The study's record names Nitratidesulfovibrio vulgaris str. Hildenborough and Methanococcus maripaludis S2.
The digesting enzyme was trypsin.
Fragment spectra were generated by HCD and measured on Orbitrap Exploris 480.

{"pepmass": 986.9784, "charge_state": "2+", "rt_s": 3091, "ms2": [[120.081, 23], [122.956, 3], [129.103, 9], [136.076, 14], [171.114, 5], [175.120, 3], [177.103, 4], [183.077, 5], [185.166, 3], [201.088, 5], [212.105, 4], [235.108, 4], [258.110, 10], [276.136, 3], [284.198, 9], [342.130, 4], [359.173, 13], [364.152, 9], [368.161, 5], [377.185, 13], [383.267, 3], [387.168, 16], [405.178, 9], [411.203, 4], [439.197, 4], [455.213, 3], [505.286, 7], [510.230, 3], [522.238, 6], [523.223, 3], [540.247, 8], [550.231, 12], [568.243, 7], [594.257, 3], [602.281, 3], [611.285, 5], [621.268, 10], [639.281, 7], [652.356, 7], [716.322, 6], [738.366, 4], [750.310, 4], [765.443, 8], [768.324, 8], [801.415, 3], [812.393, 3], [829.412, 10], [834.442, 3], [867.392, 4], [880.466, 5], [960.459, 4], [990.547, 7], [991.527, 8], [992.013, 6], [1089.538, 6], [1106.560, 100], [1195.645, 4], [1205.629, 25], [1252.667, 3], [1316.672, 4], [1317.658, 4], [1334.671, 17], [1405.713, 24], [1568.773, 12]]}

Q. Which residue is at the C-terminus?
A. K, that is, lysine.

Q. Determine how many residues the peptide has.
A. Peptide length = 17 residues.

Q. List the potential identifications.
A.
1. EAGFYAEVPEDLFNLMK (very high)

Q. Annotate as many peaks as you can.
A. imm(F) 120.081 | y1-18 129.103 | imm(Y) 136.076 | b2-18 183.077 | b2 201.088 | internal YA 235.108 | b3 258.110 | internal AGF 276.136 | internal PED 342.130 | internal YAE 364.152 | internal GFY 368.161 | a4 377.185 | b4-18 387.168 | b4 405.178 | internal AGFY 439.197 | internal EVPE 455.213 | y4 505.286 | a5 540.247 | b5-18 550.231 | b5 568.243 | internal PEDLF 602.281 | a6 611.285 | b6-18 621.268 | b6 639.281 | y5 652.356 | b7-18 750.310 | y6 765.443 | b7 768.324 | b8 867.392 | y7 880.466 | y9-17 1089.538 | y9 1106.560 | y10 1205.629 | y11-18 1316.672 | y11-17 1317.658 | y11 1334.671 | y12 1405.713 | y13 1568.773